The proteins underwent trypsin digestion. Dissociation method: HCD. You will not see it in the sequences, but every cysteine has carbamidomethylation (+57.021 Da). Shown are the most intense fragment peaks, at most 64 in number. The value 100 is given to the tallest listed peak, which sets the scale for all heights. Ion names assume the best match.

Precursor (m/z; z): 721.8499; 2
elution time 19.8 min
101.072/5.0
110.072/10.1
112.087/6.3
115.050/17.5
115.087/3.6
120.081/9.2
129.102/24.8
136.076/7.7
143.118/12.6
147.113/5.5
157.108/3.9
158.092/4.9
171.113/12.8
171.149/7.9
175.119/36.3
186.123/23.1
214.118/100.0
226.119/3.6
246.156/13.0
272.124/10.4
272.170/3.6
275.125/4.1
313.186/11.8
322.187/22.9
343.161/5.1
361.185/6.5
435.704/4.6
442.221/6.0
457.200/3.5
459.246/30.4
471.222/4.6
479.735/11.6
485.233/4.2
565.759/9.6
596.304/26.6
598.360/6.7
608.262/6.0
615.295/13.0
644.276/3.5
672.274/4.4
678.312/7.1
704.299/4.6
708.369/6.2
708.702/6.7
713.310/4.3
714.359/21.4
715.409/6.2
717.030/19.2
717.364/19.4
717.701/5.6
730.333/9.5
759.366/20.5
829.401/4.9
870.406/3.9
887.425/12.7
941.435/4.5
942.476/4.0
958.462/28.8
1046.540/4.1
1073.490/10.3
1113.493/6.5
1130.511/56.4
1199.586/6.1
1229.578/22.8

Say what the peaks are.
imm. Q (101.072), imm. H (110.072), imm. R-NH3 (112.087), b1 (115.050), imm. F (120.081), imm. Y (136.076), y1-H2O (157.108), y1-NH3 (158.092), y1 (175.119), a2 (186.123), b2 (214.118), int VGD (272.124), int HH (275.125), b3 (313.186), y2 (322.187), int VGDA (343.161), y6-NH3^2 (435.704), y3-NH3 (442.221), y3 (459.246), y7-NH3^2 (471.222), y7^2 (479.735), b5 (485.233), y9^2 (565.759), y4 (596.304), y10^2 (615.295), y5 (759.366), y6-NH3 (870.406), y6 (887.425), y7-NH3 (941.435), y7 (958.462), y8 (1073.490), y9-NH3 (1113.493), y9 (1130.511), y10 (1229.578)

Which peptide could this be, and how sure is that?
(+43.01)-AVVGDAQYHHFR
Confidence: confident, 99%

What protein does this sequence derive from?
Galectin-7 (LGALS7, P47929), residues 100 to 111.

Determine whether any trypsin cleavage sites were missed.
Zero.